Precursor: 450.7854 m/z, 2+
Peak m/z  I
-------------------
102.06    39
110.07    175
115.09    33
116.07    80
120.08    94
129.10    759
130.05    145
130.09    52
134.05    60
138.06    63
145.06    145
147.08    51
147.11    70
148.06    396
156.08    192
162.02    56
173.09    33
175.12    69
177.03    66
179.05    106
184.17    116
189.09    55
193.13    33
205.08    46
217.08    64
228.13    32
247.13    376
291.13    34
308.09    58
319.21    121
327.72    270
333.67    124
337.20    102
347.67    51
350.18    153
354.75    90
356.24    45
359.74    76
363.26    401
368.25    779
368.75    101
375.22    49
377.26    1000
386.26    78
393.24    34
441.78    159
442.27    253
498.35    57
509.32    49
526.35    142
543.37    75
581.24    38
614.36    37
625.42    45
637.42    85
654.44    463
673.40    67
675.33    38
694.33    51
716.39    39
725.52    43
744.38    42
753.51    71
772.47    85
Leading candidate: KARGIKVE
Probability: 99%
Other possibilities: none close
Formula: C39H73N13O11
Calculated mass: 899.5553 Da
Order taken from the database: A2-R3, G4-I5
Peaks accounted for: 102.06 -> imm. E | 130.05 -> y1-H2O | 148.06 -> y1 | 247.13 -> y2 | 319.21 -> b6-NH3 2+ | 327.72 -> b6 2+ | 356.24 -> b3 | 368.25 -> b7-H2O 2+ | 368.75 -> b7-NH3 2+ | 375.22 -> y3 | 377.26 -> b7 2+ | 441.78 -> parent-H2O 2+ | 442.27 -> parent-NH3 2+ | 498.35 -> a5 | 509.32 -> b5-NH3 | 526.35 -> b5 | 637.42 -> b6-NH3 | 654.44 -> b6 | 725.52 -> a7 | 753.51 -> b7 | 772.47 -> y7

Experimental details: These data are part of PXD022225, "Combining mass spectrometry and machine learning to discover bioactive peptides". The sample analysed here came from Mus musculus. Peptidome map of seven metabolically active mouse tissues (liver, muscle, ileum, brain, pancreas, epididymal and subcutaneous fat) from four diabetes-research mouse groups: leptin receptor-deficient db/db versus db/+ on C57BL/KS, and C57BL/6J on low-fat versus high-fat diet, with 12 animals per group. The data were used to train a machine learning model that ranks candidate bioactive peptides, some of which were then tested for function. Which protease was used? None; the peptides were measured undigested. These are HCD spectra.